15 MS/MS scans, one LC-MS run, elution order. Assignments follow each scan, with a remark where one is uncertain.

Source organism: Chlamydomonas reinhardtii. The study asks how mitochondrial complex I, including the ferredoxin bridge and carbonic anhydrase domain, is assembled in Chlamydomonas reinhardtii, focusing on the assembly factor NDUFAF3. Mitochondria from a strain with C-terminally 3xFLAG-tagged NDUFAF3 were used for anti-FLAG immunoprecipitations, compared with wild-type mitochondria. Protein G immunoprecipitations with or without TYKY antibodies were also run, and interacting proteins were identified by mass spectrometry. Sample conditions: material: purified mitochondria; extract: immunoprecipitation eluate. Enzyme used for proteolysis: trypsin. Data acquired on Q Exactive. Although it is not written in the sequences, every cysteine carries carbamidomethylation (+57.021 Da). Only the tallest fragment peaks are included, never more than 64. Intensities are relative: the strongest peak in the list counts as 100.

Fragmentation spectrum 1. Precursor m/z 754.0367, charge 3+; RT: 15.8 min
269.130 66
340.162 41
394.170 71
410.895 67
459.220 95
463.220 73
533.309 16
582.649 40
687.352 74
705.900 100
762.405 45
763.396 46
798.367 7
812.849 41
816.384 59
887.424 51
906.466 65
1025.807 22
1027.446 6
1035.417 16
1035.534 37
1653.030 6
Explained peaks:
533.309 y5
762.405 y8
906.466 y10
687.352 y15++
459.220 b5
816.384 b10
887.424 b11
798.367 b10-H2O
340.162 int(PNAG)
Candidate sequences: {"TASQAASGAAAPNAGQGSSAATSGLR": "60%"}

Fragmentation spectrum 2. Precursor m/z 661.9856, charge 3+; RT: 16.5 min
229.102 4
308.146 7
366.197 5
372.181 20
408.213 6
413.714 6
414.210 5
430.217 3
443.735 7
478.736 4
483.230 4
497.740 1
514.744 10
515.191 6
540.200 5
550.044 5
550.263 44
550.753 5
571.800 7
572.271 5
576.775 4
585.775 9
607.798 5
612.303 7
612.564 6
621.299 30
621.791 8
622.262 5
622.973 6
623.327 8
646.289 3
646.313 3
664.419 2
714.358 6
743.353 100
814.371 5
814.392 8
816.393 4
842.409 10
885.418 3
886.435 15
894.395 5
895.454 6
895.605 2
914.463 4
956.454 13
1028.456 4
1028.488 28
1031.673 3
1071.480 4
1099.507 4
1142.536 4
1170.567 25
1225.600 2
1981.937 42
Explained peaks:
646.289 y6
743.353 y7
372.181 y7++
814.392 y8
885.418 y9
956.454 y10
478.736 y10++
1071.480 y11
1142.536 y12
308.146 b7++
714.358 b8
842.409 b9
1028.488 b11
514.744 b11++
1099.507 b12
550.263 b12++
1170.567 b13
585.775 b13++
621.299 b14++
483.230 b6-NH3
895.454 b10-H2O
576.775 b13-H2O++
612.303 b14-H2O++
229.102 int(PM)
Candidate sequences: {"SAGGRADVQADAAAPMGGPER": "90%"}
Matched intensity: 65%; Protein: GTPase Der (CHLRE_03g172250v5, A0A2K3DX45); Protein positions: 840-860

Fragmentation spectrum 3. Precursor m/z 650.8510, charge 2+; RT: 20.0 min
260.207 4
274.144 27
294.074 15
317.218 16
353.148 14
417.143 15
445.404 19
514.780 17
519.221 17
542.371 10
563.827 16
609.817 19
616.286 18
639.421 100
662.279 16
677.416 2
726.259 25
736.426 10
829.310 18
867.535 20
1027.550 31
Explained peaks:
317.218 y3
542.371 y5
639.421 y6
867.535 y8
1027.550 y9
563.827 y10++
274.144 b3
662.279 b6
Candidate sequences: {"SSVCDIPPKGLK": "99%"}
Matched intensity: 55%; Protein: Tubulin beta-1/beta-2 chain (TUBB1, P04690); Protein positions: 351-362

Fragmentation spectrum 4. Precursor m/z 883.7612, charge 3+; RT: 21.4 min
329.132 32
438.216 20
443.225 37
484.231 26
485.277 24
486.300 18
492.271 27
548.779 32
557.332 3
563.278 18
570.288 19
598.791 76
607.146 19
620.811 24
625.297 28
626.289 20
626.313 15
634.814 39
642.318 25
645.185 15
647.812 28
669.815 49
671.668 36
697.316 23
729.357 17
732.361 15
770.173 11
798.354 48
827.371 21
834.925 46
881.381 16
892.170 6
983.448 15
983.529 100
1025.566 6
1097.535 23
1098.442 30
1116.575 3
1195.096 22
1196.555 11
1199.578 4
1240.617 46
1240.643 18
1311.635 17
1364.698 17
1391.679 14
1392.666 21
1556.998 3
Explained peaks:
485.277 y5
983.529 y11
492.271 y11++
1240.617 y13
620.811 y13++
1311.635 y14
626.289 b7
697.316 b8
983.448 b12
1196.555 b15
563.278 y12-H2O++
647.812 y14-NH3++
1364.698 y15-H2O
1195.096 y28-H2O++
1391.679 b18-H2O
1392.666 b18-NH3
Candidate sequences: {"GGQPQSAAAGSAAAAAAAPCPSTAAAAPAAR": "90%"}
Matched intensity: 36%; Protein: Glyoxysomal processing protease, glyoxysomal (CHLRE_12g548200v5, A0A2K3D6D8); Protein positions: 1130-1160

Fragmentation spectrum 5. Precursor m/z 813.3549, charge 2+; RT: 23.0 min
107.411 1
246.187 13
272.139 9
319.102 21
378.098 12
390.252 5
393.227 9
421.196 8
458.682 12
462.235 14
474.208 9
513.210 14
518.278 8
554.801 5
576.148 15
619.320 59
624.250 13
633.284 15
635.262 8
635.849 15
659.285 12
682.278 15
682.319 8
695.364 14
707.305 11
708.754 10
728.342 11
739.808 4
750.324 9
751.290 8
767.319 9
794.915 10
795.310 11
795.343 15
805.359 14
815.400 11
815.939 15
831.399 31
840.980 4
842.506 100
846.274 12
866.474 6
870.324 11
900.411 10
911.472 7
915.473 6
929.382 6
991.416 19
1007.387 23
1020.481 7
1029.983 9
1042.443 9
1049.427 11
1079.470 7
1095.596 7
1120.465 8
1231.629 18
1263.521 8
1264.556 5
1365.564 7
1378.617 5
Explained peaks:
393.227 y3
619.320 y5
831.399 y7
991.416 y8
1263.521 y11
739.808 y14++
795.310 b8
1007.387 b10
659.285 y12-NH3++
Candidate sequences: {"FSGAGQSCPDPEAFR": "90%"}
Matched intensity: 22%; Protein: Protein kinase domain-containing protein (CHLRE_01g031900v5, A0A2K3E6U6); Protein positions: 774-788

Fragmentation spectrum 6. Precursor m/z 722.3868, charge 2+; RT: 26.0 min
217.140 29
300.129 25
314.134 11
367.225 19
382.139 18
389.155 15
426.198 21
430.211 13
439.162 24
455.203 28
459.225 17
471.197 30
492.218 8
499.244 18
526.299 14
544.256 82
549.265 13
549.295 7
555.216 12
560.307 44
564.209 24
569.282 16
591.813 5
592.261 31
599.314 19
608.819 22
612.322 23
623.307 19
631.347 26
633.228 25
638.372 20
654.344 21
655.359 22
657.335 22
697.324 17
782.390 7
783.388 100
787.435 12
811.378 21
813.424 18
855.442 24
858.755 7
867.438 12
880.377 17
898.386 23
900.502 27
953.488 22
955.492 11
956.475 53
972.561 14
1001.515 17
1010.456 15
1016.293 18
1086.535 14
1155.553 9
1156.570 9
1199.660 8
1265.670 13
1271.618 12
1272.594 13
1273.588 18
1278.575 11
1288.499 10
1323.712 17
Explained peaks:
560.307 y6
631.347 y7
787.435 y9
900.502 y10
1199.660 y13
544.256 b5
657.335 b6
813.424 b8
591.813 y13-NH3++
455.203 b4-H2O
697.324 b7-NH3
867.438 b9-NH3
217.140 a2
300.129 int(NNA)
Candidate sequences: {"MINNALGVAPTSAGK": "90%"}
Matched intensity: 27%; Protein: Heat shock 22 kDa protein, chloroplastic (P12811); Protein positions: 27-41

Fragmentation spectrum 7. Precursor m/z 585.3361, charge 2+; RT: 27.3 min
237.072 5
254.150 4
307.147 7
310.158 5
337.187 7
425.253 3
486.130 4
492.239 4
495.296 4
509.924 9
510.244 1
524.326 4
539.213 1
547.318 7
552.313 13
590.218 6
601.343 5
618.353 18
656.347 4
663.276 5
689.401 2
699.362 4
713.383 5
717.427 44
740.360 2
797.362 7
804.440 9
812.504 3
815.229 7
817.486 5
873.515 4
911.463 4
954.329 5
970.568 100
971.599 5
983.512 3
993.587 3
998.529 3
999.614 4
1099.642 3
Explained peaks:
547.318 y5
618.353 y6
717.427 y7
873.515 y9
970.568 y10
552.313 b7
254.150 int(PGV)
Candidate sequences: {"AGAPGVVASVVSR": "90%"}
Matched intensity: 56%; Protein: Uncharacterized protein (CHLRE_07g351600v5, A0A2K3DLD6); Protein positions: 586-598

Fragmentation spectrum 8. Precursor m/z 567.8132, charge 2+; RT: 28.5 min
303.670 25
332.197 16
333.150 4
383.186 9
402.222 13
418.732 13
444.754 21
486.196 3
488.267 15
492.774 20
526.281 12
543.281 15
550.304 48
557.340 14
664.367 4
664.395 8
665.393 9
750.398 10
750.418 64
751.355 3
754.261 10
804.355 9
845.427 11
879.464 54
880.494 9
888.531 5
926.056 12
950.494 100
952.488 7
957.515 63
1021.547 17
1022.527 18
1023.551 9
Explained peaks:
332.197 y3
550.304 y5
750.418 y7
879.464 y8
950.494 y9
1021.547 y10
Candidate sequences: {"LAAESLAFNAK": "99%"}
Matched intensity: 46%; Protein: E2 ubiquitin-conjugating enzyme (CHLRE_08g372400v5, A0A2K3DHD3); Protein positions: 135-145

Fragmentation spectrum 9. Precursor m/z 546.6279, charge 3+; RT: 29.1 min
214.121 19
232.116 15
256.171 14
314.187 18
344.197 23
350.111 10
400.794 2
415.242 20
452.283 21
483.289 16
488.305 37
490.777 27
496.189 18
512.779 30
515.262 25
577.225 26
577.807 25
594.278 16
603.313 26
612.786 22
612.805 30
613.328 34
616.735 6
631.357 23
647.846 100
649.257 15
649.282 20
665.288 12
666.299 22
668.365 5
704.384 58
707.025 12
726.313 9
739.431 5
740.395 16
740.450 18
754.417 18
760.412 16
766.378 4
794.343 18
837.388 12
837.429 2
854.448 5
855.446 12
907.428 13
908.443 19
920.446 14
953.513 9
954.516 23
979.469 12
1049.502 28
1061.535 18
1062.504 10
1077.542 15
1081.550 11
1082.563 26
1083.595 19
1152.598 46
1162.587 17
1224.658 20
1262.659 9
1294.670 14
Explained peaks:
488.305 y4
740.395 y6
854.448 y7
953.513 y8
512.779 y9++
1081.550 y10
1152.598 y11
1294.670 y13
647.846 y13++
704.384 y14++
344.197 b3
415.242 b4
603.313 y12-H2O++
214.121 int(AAA)
Candidate sequences: {"MVLAAAGAVNHDELVK": "99%"}
Matched intensity: 34%; Protein: mitochondrial processing peptidase (CHLRE_12g523850v5, A8J5P7); Protein positions: 241-256

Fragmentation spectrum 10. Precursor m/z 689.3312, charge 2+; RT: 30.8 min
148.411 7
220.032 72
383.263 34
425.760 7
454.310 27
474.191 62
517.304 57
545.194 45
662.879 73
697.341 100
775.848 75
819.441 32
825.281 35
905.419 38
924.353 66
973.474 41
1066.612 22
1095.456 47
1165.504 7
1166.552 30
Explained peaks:
825.281 y6
924.353 y7
1165.504 y10
383.263 b4
454.310 b5
Candidate sequences: {"VLAVAVEDMDCR": "90%"}
Matched intensity: 19%; Protein: D-lactate dehydrogenase (cytochrome) (CHLRE_10g434900v5, A0A2K3DA47); Protein positions: 223-234

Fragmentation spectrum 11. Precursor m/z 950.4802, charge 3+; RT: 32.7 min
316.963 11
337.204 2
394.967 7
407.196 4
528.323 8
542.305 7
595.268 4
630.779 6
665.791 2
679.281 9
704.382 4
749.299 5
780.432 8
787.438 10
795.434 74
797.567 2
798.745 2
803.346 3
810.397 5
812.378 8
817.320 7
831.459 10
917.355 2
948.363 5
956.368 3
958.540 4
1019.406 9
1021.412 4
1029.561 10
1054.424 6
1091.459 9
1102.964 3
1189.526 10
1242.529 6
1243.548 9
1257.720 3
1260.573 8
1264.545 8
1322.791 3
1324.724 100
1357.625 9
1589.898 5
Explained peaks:
958.540 y10
1029.561 y11
1324.724 y14
795.434 y17++
948.363 b11
1019.406 b12
1189.526 b14
1260.573 b15
1357.625 b16
1242.529 b15-H2O
Candidate sequences: {"AGMGAGASESEAAVAPPAPPTAPAGATATLTR": "90%"}
Matched intensity: 57%; Protein: 3'-5' exonuclease domain-containing protein (CHLRE_03g205350v5, A0A2K3DZ27); Protein positions: 2429-2460

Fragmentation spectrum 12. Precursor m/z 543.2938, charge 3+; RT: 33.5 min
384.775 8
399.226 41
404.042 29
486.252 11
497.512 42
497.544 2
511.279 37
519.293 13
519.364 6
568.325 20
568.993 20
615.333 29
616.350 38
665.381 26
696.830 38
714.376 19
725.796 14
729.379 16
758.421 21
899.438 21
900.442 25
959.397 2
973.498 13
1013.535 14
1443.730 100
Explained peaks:
519.293 y4
616.350 y5
973.498 y8
615.333 y10++
1443.730 y12
399.226 b4
899.438 b8
Candidate sequences: {"ALDVQKDELPVWSK": "90%"}
Matched intensity: 42%; Protein: Parkin-co-regulated gene product (PACRG, B1B601); Protein positions: 51-64

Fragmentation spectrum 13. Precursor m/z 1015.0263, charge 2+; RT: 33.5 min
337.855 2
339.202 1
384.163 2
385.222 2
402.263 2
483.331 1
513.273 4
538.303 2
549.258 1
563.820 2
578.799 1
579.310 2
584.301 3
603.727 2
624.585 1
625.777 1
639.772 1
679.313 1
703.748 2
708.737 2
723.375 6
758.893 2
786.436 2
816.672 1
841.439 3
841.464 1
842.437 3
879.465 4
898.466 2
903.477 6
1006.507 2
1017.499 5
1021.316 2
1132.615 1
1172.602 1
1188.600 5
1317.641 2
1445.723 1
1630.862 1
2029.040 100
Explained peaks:
903.477 y7
1188.600 y10
1317.641 y11
1445.723 y12
723.375 y12++
758.893 y13++
879.465 y15++
513.273 b5
584.301 b6
841.439 b8
898.466 b9
385.222 y3-NH3
1006.507 precursor-NH3++
2029.040 precursor
842.437 b8 M+1
Candidate sequences: {"AAEQLAKEGIDCEVINLR": "90%"}
Matched intensity: 78%; Protein: Pyruvate dehydrogenase E1 component subunit beta (CHLRE_16g677026v5, A8JBC6); Protein positions: 249-266

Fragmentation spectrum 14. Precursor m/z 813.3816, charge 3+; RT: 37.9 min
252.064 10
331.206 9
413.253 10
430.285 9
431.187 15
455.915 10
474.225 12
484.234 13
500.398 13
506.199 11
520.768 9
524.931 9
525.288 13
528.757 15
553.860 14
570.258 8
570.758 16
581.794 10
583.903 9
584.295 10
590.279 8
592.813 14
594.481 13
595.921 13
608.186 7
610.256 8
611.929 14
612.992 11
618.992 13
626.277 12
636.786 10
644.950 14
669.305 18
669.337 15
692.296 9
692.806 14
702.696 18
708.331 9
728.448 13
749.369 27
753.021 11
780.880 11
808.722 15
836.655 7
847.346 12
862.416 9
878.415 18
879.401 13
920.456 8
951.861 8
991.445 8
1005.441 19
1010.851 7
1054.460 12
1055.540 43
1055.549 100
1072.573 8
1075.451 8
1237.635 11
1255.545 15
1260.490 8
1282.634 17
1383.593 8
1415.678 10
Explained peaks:
331.206 y3
430.285 y4
728.448 y7
1055.549 y10
780.880 y14++
749.369 b6
878.415 b7
570.758 b9++
1255.545 b10
1383.593 b11
692.296 b11++
1054.460 b18++
413.253 y4-NH3
431.187 b7-NH3++
847.346 b14-NH3++
626.277 int(PDDANI)
Candidate sequences: {"CKSPLYEFDDQPDDANIVGVR": "90%"}
Matched intensity: 34%; Protein: 2-oxoglutarate dehydrogenase, mitochondrial (CHLRE_12g537200v5, A0A2K3D581); Protein positions: 867-887

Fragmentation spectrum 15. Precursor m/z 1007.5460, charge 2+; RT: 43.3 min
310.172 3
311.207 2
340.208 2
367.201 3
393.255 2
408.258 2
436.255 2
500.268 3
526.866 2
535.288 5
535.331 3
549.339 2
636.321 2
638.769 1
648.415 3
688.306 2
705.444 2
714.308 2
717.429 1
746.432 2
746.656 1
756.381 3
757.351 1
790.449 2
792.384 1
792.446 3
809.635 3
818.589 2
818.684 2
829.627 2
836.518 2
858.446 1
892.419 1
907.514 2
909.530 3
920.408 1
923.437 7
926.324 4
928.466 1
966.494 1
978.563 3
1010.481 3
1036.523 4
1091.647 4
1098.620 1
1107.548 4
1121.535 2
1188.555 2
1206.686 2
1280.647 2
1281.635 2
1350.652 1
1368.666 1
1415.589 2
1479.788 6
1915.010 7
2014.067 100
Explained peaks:
310.172 y2
535.288 y4
792.384 y6
923.437 y7
1036.523 y8
1107.548 y9
1915.010 y18
535.331 b6
648.415 b7
907.514 b10
978.563 b11
1091.647 b12
1479.788 b15
717.429 b8-H2O
2014.067 precursor
436.255 int(PAGPI)
549.339 int(PAGPIL)
Candidate sequences: {"VPAGPILSTAAIMQEPQYK": "99%"}
Matched intensity: 66%; Protein: Uncharacterized protein (CHLRE_08g377150v5, A0A2K3DHT0); Protein positions: 371-389